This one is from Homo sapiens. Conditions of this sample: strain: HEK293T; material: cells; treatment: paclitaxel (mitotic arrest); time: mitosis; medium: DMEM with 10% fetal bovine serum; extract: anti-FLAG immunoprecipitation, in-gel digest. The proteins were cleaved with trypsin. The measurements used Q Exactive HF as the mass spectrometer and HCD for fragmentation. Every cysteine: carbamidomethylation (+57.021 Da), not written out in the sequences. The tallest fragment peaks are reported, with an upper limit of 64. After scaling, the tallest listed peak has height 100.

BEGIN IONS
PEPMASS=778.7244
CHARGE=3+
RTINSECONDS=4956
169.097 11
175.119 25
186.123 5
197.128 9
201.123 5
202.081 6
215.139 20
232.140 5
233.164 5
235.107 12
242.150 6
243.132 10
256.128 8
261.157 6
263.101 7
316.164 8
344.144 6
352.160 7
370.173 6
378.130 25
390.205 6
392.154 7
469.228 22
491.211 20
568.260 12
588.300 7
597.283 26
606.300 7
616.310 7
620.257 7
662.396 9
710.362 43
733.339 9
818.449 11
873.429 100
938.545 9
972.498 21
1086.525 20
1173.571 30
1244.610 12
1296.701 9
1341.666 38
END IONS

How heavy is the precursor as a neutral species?
That works out to 2333.151 Da: (m/z − 1.00728) × 3.

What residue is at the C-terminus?
R, arginine.

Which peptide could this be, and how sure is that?
ELIDDFIFPASNVYLQYMR
Certainty: 99%
Runners-up: none close

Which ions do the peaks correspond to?
169.10 = PA internal | 175.12 = y1 | 202.08 = SN internal | 215.14 = a2 | 235.11 = DF-CO internal | 242.15 = LQ internal | 243.13 = b2 | 256.13 = PAS internal | 263.10 = DF internal | 316.16 = FPA internal | 344.14 = IDD internal | 370.17 = PASN internal | 378.13 = DDF internal | 469.23 = y3 | 491.21 = IDDF internal | 568.26 = b5-H2O | 597.28 = y4 | 710.36 = y5 | 733.34 = b6 | 873.43 = y6 | 972.50 = y7 | 1173.57 = y9 | 1244.61 = y10 | 1341.67 = y11

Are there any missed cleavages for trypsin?
No site was missed.

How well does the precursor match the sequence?
Calculated m/z 778.7207 implies an error of +4.8 ppm.

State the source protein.
Ubiquitin carboxyl-terminal hydrolase 9X (USP9X, Q93008), residues 1461 to 1479.